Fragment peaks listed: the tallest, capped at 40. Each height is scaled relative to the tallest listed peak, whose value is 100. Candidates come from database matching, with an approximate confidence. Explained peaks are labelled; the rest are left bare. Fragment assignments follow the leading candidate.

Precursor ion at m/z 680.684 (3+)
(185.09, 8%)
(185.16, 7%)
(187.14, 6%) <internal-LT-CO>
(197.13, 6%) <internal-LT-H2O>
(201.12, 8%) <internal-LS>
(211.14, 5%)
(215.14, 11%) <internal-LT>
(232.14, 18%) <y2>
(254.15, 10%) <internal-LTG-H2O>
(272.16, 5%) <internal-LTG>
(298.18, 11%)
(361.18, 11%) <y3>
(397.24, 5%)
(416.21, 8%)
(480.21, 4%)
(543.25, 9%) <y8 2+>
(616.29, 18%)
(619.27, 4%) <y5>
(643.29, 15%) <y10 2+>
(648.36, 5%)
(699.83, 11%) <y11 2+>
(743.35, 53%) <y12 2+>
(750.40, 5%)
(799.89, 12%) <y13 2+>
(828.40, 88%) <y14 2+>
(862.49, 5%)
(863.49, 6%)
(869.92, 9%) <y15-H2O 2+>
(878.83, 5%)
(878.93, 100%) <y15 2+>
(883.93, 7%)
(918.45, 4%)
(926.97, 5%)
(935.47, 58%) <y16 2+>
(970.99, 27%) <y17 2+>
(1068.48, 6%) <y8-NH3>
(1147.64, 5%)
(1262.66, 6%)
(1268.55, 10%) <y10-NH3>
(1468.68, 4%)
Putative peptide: VALTGLSIAEYFREEEGR (very strong)
Elemental formula: C90H142N24O30 | Intensity explained: 80% | From protein: ATP synthase subunit beta 2 (atpD2, Q8KAC9) | Protein positions: 221-238 | Residues whose order the peaks leave open: A9-E10, Y11-R13, G17-R18

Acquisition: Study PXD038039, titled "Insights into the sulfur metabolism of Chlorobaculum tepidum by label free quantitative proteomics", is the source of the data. The biological material was derived from Chlorobaculum tepidum TLS. Conditions of this sample: material: whole cell lysate; time: 20 hours post incubation. The protease here was trypsin. MS/MS fragmentation: HCD.